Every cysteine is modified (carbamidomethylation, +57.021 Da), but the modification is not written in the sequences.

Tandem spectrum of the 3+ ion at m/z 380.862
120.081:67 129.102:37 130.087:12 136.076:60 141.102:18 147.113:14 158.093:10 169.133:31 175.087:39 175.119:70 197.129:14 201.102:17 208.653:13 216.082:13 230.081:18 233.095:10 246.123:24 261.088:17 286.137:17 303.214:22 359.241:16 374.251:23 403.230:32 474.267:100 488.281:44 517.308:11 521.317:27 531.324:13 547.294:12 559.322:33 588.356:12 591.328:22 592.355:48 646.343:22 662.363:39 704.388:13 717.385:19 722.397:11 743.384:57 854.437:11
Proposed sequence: YM[+15.9949]IEGDLKR (confidence 0.99)
PTMs: oxidation on M2; Share of listed intensity explained: 21%; Source protein: 30S ribosomal protein S13, chloroplastic (LOC100833335, I1GP27); Protein positions: 107-115; Precursor neutral mass: 1139.564 Da; Residues the ladder does not order: Y1-I3, E4-G5
Identified fragments: 175.12 -> y1, 303.21 -> y2, 208.65 -> y3 2+, 531.32 -> y4, 717.39 -> y6, 158.09 -> y1-NH3, 286.14 -> internal GDL, 136.08 -> imm Y

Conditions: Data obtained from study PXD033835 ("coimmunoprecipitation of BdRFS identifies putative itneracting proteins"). Sample species: Brachypodium distachyon. Recorded for this sample: material: leaf; health: healthy; extract: co-immunoprecipitation eluate, in-gel trypsin digest. The digest was prepared with trypsin. Acquired on Q Exactive HF. Processing: isotope clusters collapsed and converted to charge 1; other peaks left as measured.